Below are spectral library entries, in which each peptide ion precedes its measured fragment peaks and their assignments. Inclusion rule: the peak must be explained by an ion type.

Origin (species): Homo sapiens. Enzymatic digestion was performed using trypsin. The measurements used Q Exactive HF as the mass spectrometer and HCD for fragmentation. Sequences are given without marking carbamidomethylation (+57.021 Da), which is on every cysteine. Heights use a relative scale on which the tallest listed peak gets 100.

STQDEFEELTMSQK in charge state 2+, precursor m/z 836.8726
[120.081,40] [imm(F)];
[129.102,34] [y1-H2O];
[130.086,18] [y1-NH3];
[147.113,37] [y1];
[161.092,43] [a2];
[171.076,74] [b2-H2O];
[187.144,20] [int LT-CO];
[189.087,36] [b2];
[197.129,11] [int LT-H2O];
[212.103,12] [int TQ-H2O];
[215.139,15] [int LT];
[216.098,19] [int SQ];
[227.066,26] [int DE-H2O];
[230.114,14] [int TQ];
[233.095,11] [int TM];
[244.093,57] [int QD];
[245.077,15] [int DE];
[257.161,13] [y2-H2O];
[258.145,22] [y2-NH3];
[259.092,13] [int EE];
[275.171,23] [y2];
[277.118,24] [int EF];
[299.134,32] [b3-H2O];
[345.141,15] [int TQD];
[355.125,12] [int QDE-H2O];
[362.203,83] [y3];
[373.135,27] [int QDE];
[406.160,15] [int EFE];
[414.162,17] [b4-H2O];
[432.171,31] [b4];
[493.243,58] [y4];
[543.207,14] [b5-H2O];
[594.290,100] [y5];
[707.374,50] [y6];
[733.825,15] [y12-H2O++];
[734.325,15] [y12-NH3++];
[947.449,11] [y8-H2O];
[965.459,73] [y8];
[1094.517,12] [y9-H2O];
[1112.527,71] [y9];
[1241.569,28] [y10];
[1356.596,57] [y11];
[1467.636,13] [y12-NH3]
Probability: 99%

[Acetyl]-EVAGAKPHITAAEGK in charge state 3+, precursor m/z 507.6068
[129.102,100] [y1-H2O];
[130.086,17] [y1-NH3];
[144.065,14] [a1];
[147.113,27] [y1];
[172.060,22] [b1];
[186.124,12] [y2-H2O];
[187.108,38] [y2-NH3];
[204.134,28] [y2];
[228.134,7] [int VAG];
[243.134,5] [a2];
[271.129,22] [b2];
[417.567,5] [y13+++];
[462.249,7] [y9++];
[475.250,5] [y5];
[526.298,6] [y10++];
[576.299,15] [y6];
[590.327,22] [y12++];
[625.846,41] [y13++];
[675.382,11] [y14++];
[689.383,6] [y7];
[923.493,40] [y9]
Probability: 90%